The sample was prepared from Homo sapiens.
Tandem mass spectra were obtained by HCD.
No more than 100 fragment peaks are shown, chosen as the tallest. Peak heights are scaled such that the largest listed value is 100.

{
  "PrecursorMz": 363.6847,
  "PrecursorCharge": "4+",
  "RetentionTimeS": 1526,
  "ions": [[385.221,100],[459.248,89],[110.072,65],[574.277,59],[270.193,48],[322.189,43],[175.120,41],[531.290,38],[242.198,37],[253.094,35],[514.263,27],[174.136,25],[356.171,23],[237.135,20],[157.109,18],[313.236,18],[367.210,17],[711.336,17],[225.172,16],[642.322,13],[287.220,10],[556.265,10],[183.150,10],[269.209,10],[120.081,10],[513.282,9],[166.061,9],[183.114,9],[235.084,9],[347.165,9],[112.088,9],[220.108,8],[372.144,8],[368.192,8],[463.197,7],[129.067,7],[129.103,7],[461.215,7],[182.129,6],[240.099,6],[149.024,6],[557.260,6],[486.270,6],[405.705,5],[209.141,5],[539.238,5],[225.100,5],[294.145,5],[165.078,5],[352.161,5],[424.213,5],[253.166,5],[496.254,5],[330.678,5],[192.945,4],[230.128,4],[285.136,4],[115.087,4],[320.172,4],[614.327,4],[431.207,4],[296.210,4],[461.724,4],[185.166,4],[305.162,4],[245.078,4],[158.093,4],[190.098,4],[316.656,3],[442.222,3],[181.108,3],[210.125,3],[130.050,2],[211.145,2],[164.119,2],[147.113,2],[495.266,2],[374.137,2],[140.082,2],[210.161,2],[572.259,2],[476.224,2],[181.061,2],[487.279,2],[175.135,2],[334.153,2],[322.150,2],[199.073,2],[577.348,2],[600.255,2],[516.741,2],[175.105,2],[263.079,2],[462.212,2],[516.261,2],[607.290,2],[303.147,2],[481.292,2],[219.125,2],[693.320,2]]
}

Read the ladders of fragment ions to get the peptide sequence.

The neutral mass is 1450.710 Da for the 4+ precursor at m/z 363.6847.

With water plus a proton (19.018) as the starting point, the y ladder from the C-terminus reads:
y1 175.120: +156.102 = R
y2 322.189: +147.069 = F
y3 459.248: +137.059 = H
y4 574.277: +115.029 = perhaps D
y5 711.336: +137.059 = H
Last y ion to whole peptide (MH+): 740.38 = an unread stretch

The b-ion series, read from the N-terminus, with a start of 1.007 (one proton):
b2 270.193: +269.186 = a gap that could be L/I + R
b3 385.221: +115.028 = D
b4 514.263: +129.042 = E
b5 642.322: +128.059 = Q

Joining the ladders at b 642.322 and y 711.336: 99.07 = V

Sequence with mass gaps: [269.186]DEQVH[115.029]HFR.

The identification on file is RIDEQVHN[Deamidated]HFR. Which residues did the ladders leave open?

RI weighs 269.185, for the gap of 269.186.
N[Deamidated] weighs 115.027, for the gap of 115.029.
The peptide's calculated mass is 1450.707 Da.

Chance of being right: 0.99
Fragment ions: 110.072 H immonium, 112.088 R-NH3 immonium, 120.081 F immonium, 157.109 y1-H2O, 158.093 y1-NH3, 175.120 y1, 209.141 int. VH-CO, 225.100 int. HN[Deamidated]-CO, 230.128 y3 2+, 237.135 int. VH, 242.198 a2, 245.078 int. DE, 253.094 int. HN[Deamidated], 253.166 b2-NH3, 270.193 b2, 285.136 int. HF, 305.162 y2-NH3, 322.189 y2, 352.161 int. VHN[Deamidated], 356.171 y5 2+, 367.210 b3-H2O, 368.192 b3-NH3, 385.221 b3, 405.705 y6 2+, 442.222 y3-NH3, 459.248 y3, 486.270 a4, 496.254 b4-H2O, 514.263 b4, 556.265 y4-H2O, 557.260 b9-NH3 2+, 574.277 y4, 614.327 a5, 642.322 b5, 711.336 y5